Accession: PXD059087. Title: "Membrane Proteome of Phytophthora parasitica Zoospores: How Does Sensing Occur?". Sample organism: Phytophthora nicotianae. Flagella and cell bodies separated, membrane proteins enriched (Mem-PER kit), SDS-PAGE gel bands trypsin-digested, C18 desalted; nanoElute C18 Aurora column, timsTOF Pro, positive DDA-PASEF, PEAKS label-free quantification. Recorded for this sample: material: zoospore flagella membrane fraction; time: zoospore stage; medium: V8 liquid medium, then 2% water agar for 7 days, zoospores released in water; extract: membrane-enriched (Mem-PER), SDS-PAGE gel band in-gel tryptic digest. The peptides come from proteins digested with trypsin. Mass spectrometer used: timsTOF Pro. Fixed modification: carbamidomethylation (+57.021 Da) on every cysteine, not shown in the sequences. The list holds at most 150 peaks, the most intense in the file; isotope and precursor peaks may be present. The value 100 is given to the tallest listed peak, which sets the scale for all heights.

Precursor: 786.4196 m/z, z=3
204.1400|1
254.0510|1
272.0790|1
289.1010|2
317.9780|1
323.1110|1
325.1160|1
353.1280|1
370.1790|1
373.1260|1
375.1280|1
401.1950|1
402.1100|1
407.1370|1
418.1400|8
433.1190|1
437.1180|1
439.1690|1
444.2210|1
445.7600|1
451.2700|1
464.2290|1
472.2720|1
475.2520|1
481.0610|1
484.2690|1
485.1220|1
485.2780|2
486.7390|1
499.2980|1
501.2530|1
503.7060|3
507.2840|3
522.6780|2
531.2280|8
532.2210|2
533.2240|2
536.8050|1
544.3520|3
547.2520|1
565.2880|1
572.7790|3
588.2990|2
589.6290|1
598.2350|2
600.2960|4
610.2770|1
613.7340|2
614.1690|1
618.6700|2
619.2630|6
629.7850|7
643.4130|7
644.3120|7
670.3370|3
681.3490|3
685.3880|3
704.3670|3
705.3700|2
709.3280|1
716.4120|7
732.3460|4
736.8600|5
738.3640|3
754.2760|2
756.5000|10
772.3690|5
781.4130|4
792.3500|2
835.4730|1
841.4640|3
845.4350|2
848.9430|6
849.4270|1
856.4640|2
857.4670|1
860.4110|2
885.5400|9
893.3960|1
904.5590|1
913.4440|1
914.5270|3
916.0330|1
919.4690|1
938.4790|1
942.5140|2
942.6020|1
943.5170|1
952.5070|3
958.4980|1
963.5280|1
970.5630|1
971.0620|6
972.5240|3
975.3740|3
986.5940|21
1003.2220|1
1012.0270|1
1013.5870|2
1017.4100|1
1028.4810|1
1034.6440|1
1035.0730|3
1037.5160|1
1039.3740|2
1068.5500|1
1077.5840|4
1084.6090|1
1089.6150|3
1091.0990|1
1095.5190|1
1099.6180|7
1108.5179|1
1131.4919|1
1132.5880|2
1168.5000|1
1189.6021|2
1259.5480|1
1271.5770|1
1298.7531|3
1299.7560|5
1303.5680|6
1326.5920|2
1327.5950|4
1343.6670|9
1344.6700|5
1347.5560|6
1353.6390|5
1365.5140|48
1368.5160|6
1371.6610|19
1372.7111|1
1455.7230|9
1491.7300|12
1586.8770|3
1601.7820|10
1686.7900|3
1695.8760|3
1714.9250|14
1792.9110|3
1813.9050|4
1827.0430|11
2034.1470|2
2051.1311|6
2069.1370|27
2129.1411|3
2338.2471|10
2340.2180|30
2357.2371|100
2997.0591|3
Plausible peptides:
  CQEILQKEDNLTEIVQLVGK (0.99)
Modifications: only the fixed ones
Theoretical neutral mass: 2356.2308 Da
Share of listed intensity explained: 46%
Cleavages seen: 13 of 19
From protein: H(+)-transporting two-sector ATPase (AM587_10013361, W2I7V0)
Organism: Phytophthora nicotianae
Precursor neutral mass: 2356.237 Da
Order taken from the database: C1-Q2, K7-D9, Q16-V18, G19-K20
Explained peaks: 544.3520 y5 | 643.4130 y6 +V | 756.5000 y7 +I | 885.5400 y8 +E | 986.5940 y9 +T | 1827.0430 y16 | 970.5630 y17(2+) +I | 2069.1370 y18 +E | 1035.0730 y18(2+) | 289.1010 b2 +CQ | 418.1400 b3 +E | 531.2280 b4 +I | 644.3120 b5 +L | 772.3690 b6 +Q | 572.7790 b9(2+) +KED | 629.7850 b10(2+) +N | 1371.6610 b11 +L | 736.8600 b12(2+) +T | 1601.7820 b13 +E | 1813.9050 b15 +IV | 1077.5840 b18(2+) +QLV | 485.2780 y9-17(2+) | 848.9430 y15-17(2+) | 2051.1311 y18-18 | 1353.6390 b11-18 | 1068.5500 b18-18(2+) | 1343.6670 a11 | 2357.2371 precursor | 1344.6700 a11 isotope